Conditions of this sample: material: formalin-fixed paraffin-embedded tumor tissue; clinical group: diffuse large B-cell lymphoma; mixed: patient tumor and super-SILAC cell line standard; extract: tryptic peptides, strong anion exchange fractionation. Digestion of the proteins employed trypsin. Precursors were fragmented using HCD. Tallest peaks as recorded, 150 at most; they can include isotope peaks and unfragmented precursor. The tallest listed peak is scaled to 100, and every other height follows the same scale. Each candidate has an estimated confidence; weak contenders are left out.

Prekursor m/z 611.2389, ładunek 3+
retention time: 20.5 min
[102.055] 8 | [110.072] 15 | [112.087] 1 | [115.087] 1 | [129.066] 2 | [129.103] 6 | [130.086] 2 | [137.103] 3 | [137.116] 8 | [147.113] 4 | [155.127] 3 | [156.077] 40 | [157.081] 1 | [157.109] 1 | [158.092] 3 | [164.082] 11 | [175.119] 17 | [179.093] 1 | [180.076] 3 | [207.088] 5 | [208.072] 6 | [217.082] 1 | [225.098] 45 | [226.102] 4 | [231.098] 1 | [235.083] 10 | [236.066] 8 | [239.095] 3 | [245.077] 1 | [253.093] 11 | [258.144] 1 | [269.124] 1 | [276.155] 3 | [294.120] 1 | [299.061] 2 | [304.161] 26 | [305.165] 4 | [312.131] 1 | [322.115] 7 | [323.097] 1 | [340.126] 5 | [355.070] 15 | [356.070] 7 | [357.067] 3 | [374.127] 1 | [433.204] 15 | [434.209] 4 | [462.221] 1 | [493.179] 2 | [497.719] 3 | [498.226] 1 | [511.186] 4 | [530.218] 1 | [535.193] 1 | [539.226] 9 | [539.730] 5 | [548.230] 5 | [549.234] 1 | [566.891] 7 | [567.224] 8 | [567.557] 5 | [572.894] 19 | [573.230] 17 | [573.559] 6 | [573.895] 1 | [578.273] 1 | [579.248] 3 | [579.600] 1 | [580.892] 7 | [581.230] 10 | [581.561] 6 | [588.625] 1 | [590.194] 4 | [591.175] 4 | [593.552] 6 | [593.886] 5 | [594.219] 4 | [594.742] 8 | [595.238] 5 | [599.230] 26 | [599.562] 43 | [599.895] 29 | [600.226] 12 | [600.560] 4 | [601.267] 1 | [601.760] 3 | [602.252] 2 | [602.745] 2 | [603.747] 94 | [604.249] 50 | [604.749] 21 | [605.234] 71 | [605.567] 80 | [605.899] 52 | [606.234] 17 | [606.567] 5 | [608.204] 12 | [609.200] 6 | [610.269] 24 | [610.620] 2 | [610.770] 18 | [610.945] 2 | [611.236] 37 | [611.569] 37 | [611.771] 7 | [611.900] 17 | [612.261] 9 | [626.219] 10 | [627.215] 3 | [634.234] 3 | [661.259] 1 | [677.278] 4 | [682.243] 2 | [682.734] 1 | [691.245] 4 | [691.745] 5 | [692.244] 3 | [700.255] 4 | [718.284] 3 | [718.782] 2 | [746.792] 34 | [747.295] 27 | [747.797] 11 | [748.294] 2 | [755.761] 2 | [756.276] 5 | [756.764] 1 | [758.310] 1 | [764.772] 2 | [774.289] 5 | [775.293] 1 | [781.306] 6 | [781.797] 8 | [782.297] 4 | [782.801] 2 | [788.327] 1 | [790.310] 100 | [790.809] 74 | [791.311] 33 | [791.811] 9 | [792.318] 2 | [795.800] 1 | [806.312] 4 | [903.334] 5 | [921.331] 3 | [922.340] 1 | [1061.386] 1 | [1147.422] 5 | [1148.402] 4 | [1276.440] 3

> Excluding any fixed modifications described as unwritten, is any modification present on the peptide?
Yes; deamidation on N1.

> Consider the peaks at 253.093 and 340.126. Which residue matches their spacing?
Here the gap is 87.033, a match for serine (S) with its residue mass of 87.032.

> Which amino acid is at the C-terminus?
The residue is arginine (R).

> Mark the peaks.
175.119  y1 +R
304.161  y2 +E
433.204  y3 +E
548.230  y4 +D
677.278  y5 +E
806.312  y6 +E
539.226  y8²⁺ +RD
603.747  y9²⁺ +E
661.259  y10²⁺ +D
718.284  y11²⁺ +N
746.792  y12²⁺ +G
790.310  y13²⁺ +S
572.894  y14³⁺ +H
253.093  b2 +N[Deamidated]H
340.126  b3 +S
511.186  b5 +GN
626.219  b6 +D
700.255  b12²⁺
764.772  b13²⁺ +E
157.109  y1-H2O
158.092  y1-NH3
530.218  y4-H2O
903.334  y7-H2O
594.742  y9-H2O²⁺
781.306  y13-H2O²⁺
781.797  y13-NH3²⁺
235.083  b2-H2O
236.066  b2-NH3
322.115  b3-H2O
323.097  b3-NH3
493.179  b5-H2O
608.204  b6-H2O
634.234  b11-NH3²⁺
691.245  b12-H2O²⁺
691.745  b12-NH3²⁺
755.761  b13-H2O²⁺
225.098  a2
312.131  a3
605.234  p-H2O³⁺
611.236  p³⁺
217.082  int DE-CO
245.077  int DE
102.055  imm(E)
110.072  imm(H)
112.087  imm(R-NH3)
226.102  a2 M+1
305.165  y2 M+1
434.209  y3 M+1
539.730  y8²⁺ M+1
549.234  y4 M+1
573.230  y14³⁺ M+1
573.559  y14³⁺ M+2
573.895  y14³⁺ M+3
604.249  y9²⁺ M+1
604.749  y9²⁺ M+2
605.567  p-H2O³⁺ M+1
605.899  p-H2O³⁺ M+2
606.234  p-H2O³⁺ M+3
611.569  p³⁺ M+1
611.900  p³⁺ M+2
692.244  b12-NH3²⁺ M+1
718.782  y11²⁺ M+1
747.295  y12²⁺ M+1
747.797  y12²⁺ M+2
748.294  y12²⁺ M+3
782.297  y13-NH3²⁺ M+1
782.801  y13-NH3²⁺ M+2
790.809  y13²⁺ M+1
791.311  y13²⁺ M+2
791.811  y13²⁺ M+3

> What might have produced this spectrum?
{"N[Deamidated]HSGNDERDEEDEER": "99%"}